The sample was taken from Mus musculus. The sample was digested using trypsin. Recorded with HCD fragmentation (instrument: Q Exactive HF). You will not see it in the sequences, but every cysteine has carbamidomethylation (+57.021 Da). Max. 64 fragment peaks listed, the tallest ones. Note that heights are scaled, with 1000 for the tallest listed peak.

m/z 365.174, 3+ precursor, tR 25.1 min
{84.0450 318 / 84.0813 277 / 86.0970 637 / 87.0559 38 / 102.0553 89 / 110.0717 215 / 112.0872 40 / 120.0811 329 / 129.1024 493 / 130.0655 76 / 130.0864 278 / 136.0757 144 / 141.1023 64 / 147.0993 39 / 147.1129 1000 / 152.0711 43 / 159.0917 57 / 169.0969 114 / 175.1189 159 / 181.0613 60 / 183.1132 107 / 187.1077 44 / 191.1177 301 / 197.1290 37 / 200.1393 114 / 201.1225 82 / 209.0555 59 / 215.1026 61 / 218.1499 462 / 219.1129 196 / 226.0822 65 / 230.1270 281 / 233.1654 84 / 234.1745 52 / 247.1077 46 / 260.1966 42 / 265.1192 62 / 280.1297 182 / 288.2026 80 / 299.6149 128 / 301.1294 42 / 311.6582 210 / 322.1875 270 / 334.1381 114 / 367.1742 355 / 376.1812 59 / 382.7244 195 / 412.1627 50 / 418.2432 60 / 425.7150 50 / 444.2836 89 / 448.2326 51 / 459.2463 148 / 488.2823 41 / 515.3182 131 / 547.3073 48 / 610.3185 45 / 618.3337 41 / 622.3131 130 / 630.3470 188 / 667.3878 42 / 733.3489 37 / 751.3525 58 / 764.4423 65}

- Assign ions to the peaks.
  y1 +R 175.1189; y2 +F 322.1875; y3 +H 459.2463; y3++ 230.1270; y4 +Y 622.3131; y4++ 311.6582; y5 +E 751.3525; y5++ 376.1812; y6++ +V 425.7150; y5-H2O 733.3489; y5-H2O++ 367.1742; b2-H2O 226.0822; a1 102.0553; E-H2O immonium 84.0450; N immonium 87.0559; H immonium 110.0717; R-NH3 immonium 112.0872; F immonium 120.0811; Y immonium 136.0757

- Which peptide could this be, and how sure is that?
  ENVEYHFR, secure, 99%